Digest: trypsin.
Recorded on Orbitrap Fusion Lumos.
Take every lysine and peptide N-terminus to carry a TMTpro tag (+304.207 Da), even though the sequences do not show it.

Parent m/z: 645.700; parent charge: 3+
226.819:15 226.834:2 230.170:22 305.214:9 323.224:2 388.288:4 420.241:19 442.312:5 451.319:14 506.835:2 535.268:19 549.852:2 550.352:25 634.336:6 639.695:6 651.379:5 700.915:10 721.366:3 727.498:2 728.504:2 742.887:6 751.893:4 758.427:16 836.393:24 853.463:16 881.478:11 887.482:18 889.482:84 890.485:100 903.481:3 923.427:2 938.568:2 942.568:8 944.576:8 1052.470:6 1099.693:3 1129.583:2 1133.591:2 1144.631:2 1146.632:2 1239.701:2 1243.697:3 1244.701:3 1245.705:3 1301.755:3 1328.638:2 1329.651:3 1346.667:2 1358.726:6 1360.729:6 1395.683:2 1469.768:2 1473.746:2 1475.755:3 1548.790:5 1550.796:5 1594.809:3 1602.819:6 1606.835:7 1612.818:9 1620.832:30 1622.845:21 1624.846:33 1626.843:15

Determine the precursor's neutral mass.
1934.078 Da, i.e. (m/z − 1.00728) × 3.

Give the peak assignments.
451.32  y1 +K
442.31  y2^2 +K
506.84  y3^2 +E
1099.69  y4 +S
550.35  y4^2
1301.76  y6 +SD
651.38  y6^2
700.92  y7^2 +V
758.43  y8^2 +D
420.24  b1 +N[Deamidated]
535.27  b2 +D
634.34  b3 +V
721.37  b4 +S
836.39  b5 +D
923.43  b6 +S
1052.47  b7 +E
742.89  b8^2 +K
639.70  prec-18^3
305.21  tag ion

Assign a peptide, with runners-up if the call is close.
N[Deamidated]DVSDSEKK
Est. probability: 99%
Could also be: -

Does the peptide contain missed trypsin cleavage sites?
Missed sites: 1, after K8.

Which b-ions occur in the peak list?
b1, b2, b3, b4, b5, b6, b7 and b8.